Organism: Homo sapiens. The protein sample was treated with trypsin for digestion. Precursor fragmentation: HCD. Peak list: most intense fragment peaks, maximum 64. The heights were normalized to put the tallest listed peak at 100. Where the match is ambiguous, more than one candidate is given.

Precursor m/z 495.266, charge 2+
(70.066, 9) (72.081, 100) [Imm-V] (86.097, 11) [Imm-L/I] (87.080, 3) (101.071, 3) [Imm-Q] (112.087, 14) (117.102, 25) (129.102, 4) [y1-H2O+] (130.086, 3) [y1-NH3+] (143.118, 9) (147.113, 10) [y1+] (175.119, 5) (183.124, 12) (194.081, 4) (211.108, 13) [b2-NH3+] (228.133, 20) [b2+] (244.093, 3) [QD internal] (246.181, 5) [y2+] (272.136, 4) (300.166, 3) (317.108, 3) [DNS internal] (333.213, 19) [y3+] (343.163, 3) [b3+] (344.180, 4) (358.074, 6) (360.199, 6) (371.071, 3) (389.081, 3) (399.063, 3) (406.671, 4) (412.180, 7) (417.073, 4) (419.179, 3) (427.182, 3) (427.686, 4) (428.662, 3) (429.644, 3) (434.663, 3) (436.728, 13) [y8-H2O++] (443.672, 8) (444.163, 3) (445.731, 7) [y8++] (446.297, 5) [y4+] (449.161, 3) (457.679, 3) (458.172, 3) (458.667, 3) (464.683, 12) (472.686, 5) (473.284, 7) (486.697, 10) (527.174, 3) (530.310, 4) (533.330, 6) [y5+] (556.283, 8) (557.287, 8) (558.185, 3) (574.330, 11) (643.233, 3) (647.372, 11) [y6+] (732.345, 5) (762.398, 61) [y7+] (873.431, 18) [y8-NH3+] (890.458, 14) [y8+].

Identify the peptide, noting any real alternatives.
VQDNSISVK
Confidence in the match: 99%

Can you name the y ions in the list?
y1, y2, y3, y4, y5, y6, y7 and y8.